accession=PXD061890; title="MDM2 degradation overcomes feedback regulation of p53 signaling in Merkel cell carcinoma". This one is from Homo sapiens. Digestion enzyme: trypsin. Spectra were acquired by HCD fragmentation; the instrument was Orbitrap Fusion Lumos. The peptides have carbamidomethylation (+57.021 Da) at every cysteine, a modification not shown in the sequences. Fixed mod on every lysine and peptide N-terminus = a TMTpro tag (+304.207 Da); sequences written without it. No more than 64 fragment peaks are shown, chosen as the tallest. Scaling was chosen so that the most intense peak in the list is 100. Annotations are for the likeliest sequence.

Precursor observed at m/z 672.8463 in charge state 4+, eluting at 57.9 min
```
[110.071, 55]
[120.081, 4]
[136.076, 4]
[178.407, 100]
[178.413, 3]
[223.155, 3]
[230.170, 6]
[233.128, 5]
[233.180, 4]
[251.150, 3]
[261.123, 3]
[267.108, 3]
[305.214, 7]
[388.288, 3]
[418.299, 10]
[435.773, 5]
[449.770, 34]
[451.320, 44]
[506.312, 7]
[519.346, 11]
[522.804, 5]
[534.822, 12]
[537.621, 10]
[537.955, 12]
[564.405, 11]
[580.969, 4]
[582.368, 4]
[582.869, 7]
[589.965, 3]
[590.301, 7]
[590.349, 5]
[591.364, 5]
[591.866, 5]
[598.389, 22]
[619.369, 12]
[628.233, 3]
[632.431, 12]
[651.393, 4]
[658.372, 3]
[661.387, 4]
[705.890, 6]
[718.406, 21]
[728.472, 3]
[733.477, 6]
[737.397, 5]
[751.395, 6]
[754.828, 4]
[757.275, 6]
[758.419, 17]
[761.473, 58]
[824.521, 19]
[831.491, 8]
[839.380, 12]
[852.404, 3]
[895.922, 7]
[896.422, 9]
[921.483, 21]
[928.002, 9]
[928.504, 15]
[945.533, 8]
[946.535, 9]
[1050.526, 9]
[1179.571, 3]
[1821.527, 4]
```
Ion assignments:
- 451.32: y1+ +K
- 598.39: y2+ +F
- 758.42: y3+ +C
- 921.48: y4+ +Y
- 1050.53: y5+ +E
- 839.38: y10++
- 895.92: y11++ +L
- 418.30: b1+ +I
- 519.35: b2+ +T
- 632.43: b3+ +L
- 761.47: b4+ +E
- 449.77: b5++ +H
- 506.31: b6++ +L
- 534.82: b7++ +G
- 591.36: b8++ +I
- 751.40: b10++ +CC
- 589.97: b12+++ +HE
- 733.48: a4+
- 223.16: int HL-CO
- 251.15: int HL
- 267.11: int EH
- 110.07: Imm-H
- 120.08: Imm-F
- 136.08: Imm-Y
- 305.21: cleaved tag
- 591.87: b8++ isotope
- 896.42: y11++ isotope
Sequences that fit: {"ITLEHLGICCHEYCFK": "99%"}
Modified residues: only the fixed ones | Calculated monoisotopic mass: 2687.3519 Da | Error: +1.6 ppm | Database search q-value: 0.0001 | Protein: Zinc finger protein 185 (ZNF185, O15231) | Neutral mass: 2687.356 Da | Residues whose order the peaks leave open: none